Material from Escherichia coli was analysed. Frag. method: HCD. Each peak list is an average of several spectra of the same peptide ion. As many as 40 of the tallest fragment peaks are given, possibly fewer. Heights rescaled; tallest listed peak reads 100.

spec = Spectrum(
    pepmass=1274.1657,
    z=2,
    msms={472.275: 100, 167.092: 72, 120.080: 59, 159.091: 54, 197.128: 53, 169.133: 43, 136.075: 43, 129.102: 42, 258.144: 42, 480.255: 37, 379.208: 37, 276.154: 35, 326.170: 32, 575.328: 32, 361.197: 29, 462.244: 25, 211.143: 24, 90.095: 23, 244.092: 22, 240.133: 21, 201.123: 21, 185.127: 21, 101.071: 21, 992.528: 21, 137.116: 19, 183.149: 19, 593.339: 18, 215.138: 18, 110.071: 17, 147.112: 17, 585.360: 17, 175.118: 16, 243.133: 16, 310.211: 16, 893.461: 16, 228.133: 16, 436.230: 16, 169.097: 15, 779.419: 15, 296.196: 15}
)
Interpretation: AIH(+57.02)TLWNVLDELDQAWLPVEK 0.98
Elemental formula: C118H179N29O34; Share of listed intensity explained: 71%; From protein: 2,3-bisphosphoglycerate-dependent phosphoglycerate mutase (gpmA, P62707); Position in protein: 63-83; Taxon: Escherichia coli; Residues the ladder does not order: A1-I2, L9-W16, P18-V19
Annotation: imm(Q) = 101.071, imm(H) = 110.071, y1-H2O = 129.102, y1 = 147.112, imm(W) = 159.091, int(PV-CO) = 169.133, int(LP-CO) = 183.149, b2 = 185.127, int(PV) = 197.128, int(LP) = 211.143, int(TL) = 215.138, int(EL) = 243.133, int(DQ) = 244.092, y2-H2O = 258.144, y2 = 276.154, int(LPV) = 310.211, int(PVE) = 326.170, b3-H2O = 361.197, b3 = 379.208, b4-H2O = 462.244, y4 = 472.275, b4 = 480.255, b5-H2O = 575.328, y5 = 585.360, b5 = 593.339, b6 = 779.419, b7 = 893.461, b8 = 992.528